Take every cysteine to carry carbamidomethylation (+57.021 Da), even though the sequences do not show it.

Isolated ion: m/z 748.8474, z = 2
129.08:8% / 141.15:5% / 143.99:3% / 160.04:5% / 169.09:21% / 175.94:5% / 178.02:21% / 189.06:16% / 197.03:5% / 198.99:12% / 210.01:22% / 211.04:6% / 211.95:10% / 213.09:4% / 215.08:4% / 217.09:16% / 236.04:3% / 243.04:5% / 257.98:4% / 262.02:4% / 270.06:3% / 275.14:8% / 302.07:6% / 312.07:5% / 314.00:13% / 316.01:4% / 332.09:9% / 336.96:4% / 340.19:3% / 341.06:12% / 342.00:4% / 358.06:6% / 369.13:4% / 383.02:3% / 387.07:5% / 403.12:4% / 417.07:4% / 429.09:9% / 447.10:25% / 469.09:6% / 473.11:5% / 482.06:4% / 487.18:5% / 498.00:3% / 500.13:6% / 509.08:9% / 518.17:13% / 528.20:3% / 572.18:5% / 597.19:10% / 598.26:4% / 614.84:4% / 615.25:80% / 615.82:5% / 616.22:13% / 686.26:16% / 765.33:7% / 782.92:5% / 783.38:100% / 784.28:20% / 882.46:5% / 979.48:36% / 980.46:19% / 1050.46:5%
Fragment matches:
| m/z | ion |
|---|---|
| 275.14 | y2 +QK |
| 615.25 | y6 |
| 686.26 | y7 +A |
| 783.38 | y8 +P |
| 979.48 | y10 +PV |
| 217.09 | b2 +DT |
| 332.09 | b3 +D |
| 129.08 | y1-18 |
| 765.33 | y8-18 |
| 198.99 | b2-18 |
| 314.00 | b3-18 |
| 429.09 | b4-18 |
| 597.19 | b6-18 |
| 189.06 | a2 |
| 447.10 | b4 or y4 |
| 518.17 | b5 or y5 |
| 784.28 | y8 13C |
| 980.46 | y10 13C |
Assignment: DTDDAPVPAPAGDQK - almost certain
Calculated monoisotopic mass: 1495.6791 Da
Precursor error: +0.8 ppm
Matched intensity: 59%
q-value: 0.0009

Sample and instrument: For digestion, trypsin was used. Fragmented using HCD. Expect fragment mass errors of up to 0.5 m/z.